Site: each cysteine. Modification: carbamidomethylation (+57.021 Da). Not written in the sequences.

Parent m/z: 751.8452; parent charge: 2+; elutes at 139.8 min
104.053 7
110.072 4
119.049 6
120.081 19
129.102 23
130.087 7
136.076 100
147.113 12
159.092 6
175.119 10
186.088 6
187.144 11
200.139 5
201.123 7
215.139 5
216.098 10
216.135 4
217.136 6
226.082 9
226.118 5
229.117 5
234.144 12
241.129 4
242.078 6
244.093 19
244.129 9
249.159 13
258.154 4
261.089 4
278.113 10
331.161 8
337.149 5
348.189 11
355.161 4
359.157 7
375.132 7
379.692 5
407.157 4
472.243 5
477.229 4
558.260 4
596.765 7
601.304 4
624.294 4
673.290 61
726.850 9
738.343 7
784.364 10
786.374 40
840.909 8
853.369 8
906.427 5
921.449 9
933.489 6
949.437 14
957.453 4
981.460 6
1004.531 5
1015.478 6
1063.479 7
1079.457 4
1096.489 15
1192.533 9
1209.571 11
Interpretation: KDEDGYFWVMGR (fairly confident)
PTMs: none
Chemical formula: C68H95N17O20S
Bond coverage: 3 of 11
Explained peaks: immonium M (104.05), immonium F (120.08), immonium Y (136.08), immonium W (159.09), y1 (175.12), a2 (216.14), b2-18 (226.12), b2 (244.13), b3-18 (355.16), y8 (1015.48)

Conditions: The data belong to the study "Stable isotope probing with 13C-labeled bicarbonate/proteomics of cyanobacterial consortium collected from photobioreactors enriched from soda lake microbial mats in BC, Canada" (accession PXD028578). Sample origin: Phormidium sp. OSCR. Proteolytic enzyme: trypsin. Instrument: Q Exactive; fragmentation: HCD.